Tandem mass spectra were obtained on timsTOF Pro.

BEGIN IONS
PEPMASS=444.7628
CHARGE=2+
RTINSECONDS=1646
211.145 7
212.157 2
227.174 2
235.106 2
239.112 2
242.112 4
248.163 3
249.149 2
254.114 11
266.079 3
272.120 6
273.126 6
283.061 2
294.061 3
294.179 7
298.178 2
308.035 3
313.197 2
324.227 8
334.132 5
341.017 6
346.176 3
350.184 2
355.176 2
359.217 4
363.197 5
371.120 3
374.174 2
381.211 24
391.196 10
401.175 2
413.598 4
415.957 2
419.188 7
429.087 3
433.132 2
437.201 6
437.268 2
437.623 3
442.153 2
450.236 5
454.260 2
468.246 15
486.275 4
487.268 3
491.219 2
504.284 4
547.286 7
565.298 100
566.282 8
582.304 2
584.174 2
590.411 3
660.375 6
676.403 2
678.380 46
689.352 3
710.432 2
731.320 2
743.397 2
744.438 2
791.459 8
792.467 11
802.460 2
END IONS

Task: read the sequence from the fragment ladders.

The precursor is at m/z 444.7628, its charge is 2+, and its neutral mass is 887.511 Da.

Reading the y ions from the C-terminus, with water plus a proton (19.018) as the start:
y2 294.179: +275.161 = a mass that would fit F + K
y3 381.211: +87.032 = S
y4 468.246: +87.035 = S
y5 565.298: +97.052 = P
y6 678.380: +113.082 = L/I
y7 791.459: +113.079 = L/I
Between the last y ion and the whole peptide (MH+): 97.06 = P

b series, N-terminal residue first, counted from a proton (1.007):
b2 211.145: +210.138 = a mass that would fit L/I + P
b3 324.227: +113.082 = L/I

What the steps support is PLLPSS[gap 275.161]; they leave the rest open. L stands for leucine or isoleucine, which have the same mass.

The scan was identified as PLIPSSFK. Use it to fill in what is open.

275.161: FK, 275.163 by calculation
The peptide's calculated mass is 887.512 Da.

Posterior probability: 99%
Assigned peaks:
294.179,y2
381.211,y3
468.246,y4
565.298,y5
678.380,y6
791.459,y7
211.145,b2
324.227,b3
363.197,y3-H2O
450.236,y4-H2O
547.286,y5-H2O
660.375,y6-H2O
227.174,internal LI
235.106,internal SF
419.188,internal PSSF